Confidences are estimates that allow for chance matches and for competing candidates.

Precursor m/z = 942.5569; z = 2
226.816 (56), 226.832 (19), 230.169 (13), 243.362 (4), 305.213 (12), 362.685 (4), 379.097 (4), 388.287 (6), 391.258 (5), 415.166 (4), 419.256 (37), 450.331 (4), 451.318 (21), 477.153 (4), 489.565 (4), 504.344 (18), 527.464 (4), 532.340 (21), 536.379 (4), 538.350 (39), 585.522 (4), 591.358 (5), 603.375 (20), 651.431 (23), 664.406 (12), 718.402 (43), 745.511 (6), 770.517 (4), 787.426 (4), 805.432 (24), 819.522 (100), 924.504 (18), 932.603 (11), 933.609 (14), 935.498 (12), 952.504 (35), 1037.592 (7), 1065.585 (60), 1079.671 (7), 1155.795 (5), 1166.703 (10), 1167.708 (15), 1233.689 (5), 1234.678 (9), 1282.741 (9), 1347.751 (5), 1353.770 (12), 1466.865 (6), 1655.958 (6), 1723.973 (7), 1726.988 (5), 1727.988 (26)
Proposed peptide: [TMTpro]-NIADSFLPALSK[TMTpro]
Certainty: 99%
Other possibilities: none in contention
Modifications: a TMTpro tag on the N-terminus and a TMTpro tag on K12; Calculated mass: 1883.1013 Da; Error: -1.1 ppm; Share of listed intensity explained: 63%; Backbone bonds with an ion: 10 of 11; Observed mass: 1883.099 Da; Residues whose order the peaks leave open: P8-A9
Peak assignments: 451.32 = y1, 538.35 = y2, 651.43 = y3, 819.52 = y5, 932.60 = y6, 1079.67 = y7, 1166.70 = y8, 419.26 = b1, 532.34 = b2, 603.38 = b3, 718.40 = b4, 805.43 = b5, 952.50 = b6, 1065.59 = b7, 787.43 = b5-H2O, 391.26 = a1, 504.34 = a2, 924.50 = a6, 1037.59 = a7, 305.21 = whole tag

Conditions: The digesting enzyme was trypsin. The instrument used was Orbitrap Fusion Lumos.